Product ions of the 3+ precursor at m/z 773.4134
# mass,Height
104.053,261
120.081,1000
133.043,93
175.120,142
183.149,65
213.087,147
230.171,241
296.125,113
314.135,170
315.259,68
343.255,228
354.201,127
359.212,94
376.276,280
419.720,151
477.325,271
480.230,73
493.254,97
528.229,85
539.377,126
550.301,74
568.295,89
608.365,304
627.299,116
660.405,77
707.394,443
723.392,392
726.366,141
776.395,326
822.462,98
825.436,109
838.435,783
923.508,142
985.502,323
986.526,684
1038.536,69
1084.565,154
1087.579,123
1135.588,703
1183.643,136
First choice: (tmt)-EPPPGMFVVPDTVDMTK(tmt)
Posterior probability: 99%
Other contenders: none in contention
Modifications: a TMT 6/10/11-plex tag on the N-terminus and a TMT 6/10/11-plex tag on K17
Elemental formula: C99[13C]8H170N20[15N]2O30S2
Theoretical neutral mass: 2317.2104 Da
Mass error: +3.4 ppm
Backbone bonds with an ion: 13 of 16
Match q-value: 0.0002
Taxon: Rattus norvegicus
Neutral mass: 2317.218 Da
Order not fixed by the main ion series: P2-G5
Annotated peaks: imm. M at 104.053, imm. F at 120.081, internal PD at 213.087, intact tag at 230.171, internal PDT-H2O at 296.125, internal PDT at 314.135, b1+ at 359.212, y1+ at 376.276, y2+ at 477.325, internal PPPGM at 480.230, internal PDTVD at 528.229, y8++ at 568.295, y3+ at 608.365, internal PPPGMF at 627.299, b5+ at 707.394, y4+ at 723.392, y5+ at 822.462, b6+ at 838.435, y6+ at 923.508, b7+ at 985.502, y7+ at 1038.536, b8+ at 1084.565, y8+ at 1135.588, b9+ at 1183.643

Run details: Source species: Rattus norvegicus. Conditions of this sample: material: adenohypophysis; multiplexed conditions: negative control and GnRH (gonadorelin) treated. Proteins were cut into peptides with trypsin. Acquisition details: instrument Q Exactive HF, fragmentation HCD.